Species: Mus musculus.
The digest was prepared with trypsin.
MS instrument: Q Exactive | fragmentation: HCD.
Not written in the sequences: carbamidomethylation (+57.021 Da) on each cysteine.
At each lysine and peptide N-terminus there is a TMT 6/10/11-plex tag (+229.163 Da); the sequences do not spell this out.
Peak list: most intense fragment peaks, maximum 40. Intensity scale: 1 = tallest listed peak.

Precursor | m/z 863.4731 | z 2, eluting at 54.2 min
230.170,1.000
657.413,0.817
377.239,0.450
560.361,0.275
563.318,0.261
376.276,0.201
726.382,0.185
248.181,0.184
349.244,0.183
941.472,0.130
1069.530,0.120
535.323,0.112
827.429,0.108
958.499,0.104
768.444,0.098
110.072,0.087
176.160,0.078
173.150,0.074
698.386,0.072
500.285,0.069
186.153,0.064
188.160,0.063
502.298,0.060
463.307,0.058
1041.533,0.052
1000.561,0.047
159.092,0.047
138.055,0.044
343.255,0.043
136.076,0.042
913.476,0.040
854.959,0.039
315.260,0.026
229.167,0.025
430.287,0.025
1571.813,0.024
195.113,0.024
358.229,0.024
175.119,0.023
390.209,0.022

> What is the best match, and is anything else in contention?
1. FWYTNQPPSK 99%

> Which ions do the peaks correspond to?
230.170 cleaved tag, 657.413 y4, 377.239 b1, 560.361 y3, 563.318 b2, 376.276 y1, 726.382 b3, 349.244 a1, 941.472 b5, 1069.530 b6, 535.323 a2, 827.429 b4, 768.444 y5-NH3, 698.386 a3, 463.307 y2, 1041.533 a6, 1000.561 y7, 159.092 imm W, 136.076 imm Y, 913.476 a5, 854.959 p-NH3 2+, 195.113 int(PP)

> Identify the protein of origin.
Transmembrane protein 182 (Tmem182, B2RVY9), residues 75 to 84.

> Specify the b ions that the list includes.
b1, b2, b3, b4, b5 and b6.